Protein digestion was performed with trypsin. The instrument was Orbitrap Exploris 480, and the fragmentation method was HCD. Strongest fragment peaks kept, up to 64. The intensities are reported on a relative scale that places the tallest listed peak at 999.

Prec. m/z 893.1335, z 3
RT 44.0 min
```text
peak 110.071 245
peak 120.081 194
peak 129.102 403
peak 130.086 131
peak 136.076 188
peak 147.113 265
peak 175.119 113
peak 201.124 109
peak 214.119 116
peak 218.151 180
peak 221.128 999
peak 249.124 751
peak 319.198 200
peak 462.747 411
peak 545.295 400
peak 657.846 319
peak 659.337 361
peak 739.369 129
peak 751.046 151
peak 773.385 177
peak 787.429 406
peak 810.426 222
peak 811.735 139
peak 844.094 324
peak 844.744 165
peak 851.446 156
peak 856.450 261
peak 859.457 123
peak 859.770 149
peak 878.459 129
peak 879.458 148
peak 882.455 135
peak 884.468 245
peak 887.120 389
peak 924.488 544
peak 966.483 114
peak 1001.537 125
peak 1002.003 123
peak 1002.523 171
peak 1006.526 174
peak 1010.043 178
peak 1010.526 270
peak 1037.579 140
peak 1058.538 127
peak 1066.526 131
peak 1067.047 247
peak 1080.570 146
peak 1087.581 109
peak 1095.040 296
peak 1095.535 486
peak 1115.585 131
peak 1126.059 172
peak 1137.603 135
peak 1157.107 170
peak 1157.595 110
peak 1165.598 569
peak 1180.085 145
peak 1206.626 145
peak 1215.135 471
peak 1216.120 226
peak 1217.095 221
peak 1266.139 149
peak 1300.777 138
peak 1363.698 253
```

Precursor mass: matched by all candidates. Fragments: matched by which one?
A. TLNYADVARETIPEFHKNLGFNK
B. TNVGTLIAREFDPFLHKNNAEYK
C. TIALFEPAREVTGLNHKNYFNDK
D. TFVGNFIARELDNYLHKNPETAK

Pick D, TFVGNFIARELDNYLHKNPETAK. Matched b and y ions per candidate: 2 for A, 3 for B, 4 for C and 21 for D.

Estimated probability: 99%
Peak identities: [(147.113, "y1"), (218.151, "y2"), (319.198, "y3"), (545.295, "y5"), (659.337, "y6"), (787.429, "y7"), (924.488, "y8"), (462.747, "y8²⁺"), (1037.579, "y9"), (657.846, "y11²⁺"), (1006.526, "y17²⁺"), (1165.598, "y20²⁺"), (1215.135, "y21²⁺"), (810.426, "y21³⁺"), (249.124, "b2"), (1363.698, "b12"), (739.369, "b13²⁺"), (1010.043, "b17²⁺"), (1067.047, "b18²⁺"), (1115.585, "b19²⁺"), (1180.085, "b20²⁺"), (1266.139, "b22²⁺"), (129.102, "y1-H2O"), (130.086, "y1-NH3"), (201.124, "y2-NH3"), (1206.626, "y21-NH3²⁺"), (1058.538, "b18-NH3²⁺"), (221.128, "a2"), (887.120, "parent-H2O³⁺"), (110.071, "imm H"), (120.081, "imm F"), (136.076, "imm Y")]